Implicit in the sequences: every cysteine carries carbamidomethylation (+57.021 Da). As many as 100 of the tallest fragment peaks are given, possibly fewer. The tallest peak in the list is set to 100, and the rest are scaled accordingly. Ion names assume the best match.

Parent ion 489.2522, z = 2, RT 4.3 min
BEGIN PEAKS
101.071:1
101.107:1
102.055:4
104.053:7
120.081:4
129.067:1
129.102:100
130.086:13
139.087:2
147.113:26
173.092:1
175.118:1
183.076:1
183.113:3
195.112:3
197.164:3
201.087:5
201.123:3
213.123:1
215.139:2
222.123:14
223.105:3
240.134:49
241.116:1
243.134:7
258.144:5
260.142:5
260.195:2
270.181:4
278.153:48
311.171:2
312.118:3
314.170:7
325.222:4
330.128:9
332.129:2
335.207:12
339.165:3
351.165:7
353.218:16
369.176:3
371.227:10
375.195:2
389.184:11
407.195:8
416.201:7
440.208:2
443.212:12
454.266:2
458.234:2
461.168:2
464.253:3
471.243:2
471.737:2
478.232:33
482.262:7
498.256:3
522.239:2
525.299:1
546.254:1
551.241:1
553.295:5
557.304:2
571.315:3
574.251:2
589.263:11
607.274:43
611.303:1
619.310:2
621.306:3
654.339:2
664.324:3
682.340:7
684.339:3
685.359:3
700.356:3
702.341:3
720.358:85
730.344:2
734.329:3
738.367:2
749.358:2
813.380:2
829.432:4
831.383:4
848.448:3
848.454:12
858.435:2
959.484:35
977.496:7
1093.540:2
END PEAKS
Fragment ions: 129.102 y_1-18; 720.358 y_6; 240.134 b_2-18; 278.153 y_2; 607.274 y_5; 478.232 y_4; 147.113 y_1; 353.218 b_3-18; 130.086 y_1-17; 848.454 y_7; 443.212 internal LEAE; 389.184 y_3-18; 589.263 y_5-18; 371.227 b_3; 330.128 internal EAE; 407.195 y_3; 314.170 internal LEA; 977.496 prec; 104.053 immonium M; 682.340 b_6-18; 243.134 internal LE; 416.201 b_7^2+; 482.262 b_4-18; 201.087 internal EA; 258.144 b_2; 260.142 y_2-18; 553.295 b_5-18; 102.055 a_1; 831.383 b_7; 312.118 internal EAE-18; 702.341 y_6-18; 700.356 b_6; 332.129 internal AEM; 215.139 internal LE-28; 813.380 b_7-18; 461.168 internal EAEM; 101.107 immonium K; 241.116 b_2-17; 183.076 internal EA-18; 173.092 internal EA-28
Best match: EKLEAEMK - 99%
Elemental formula: C41H72N10O15S
Theoretical neutral mass: 976.4899 Da
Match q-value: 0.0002
Stretches of unproven order: none

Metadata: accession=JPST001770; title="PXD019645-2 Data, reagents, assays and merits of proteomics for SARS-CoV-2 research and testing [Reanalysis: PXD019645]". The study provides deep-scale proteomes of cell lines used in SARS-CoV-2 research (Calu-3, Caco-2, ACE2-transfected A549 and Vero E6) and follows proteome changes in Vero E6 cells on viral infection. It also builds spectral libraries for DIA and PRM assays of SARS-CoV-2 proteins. Enzymatic digestion was performed using trypsin. The experiment used Orbitrap Fusion Lumos as its mass spectrometer.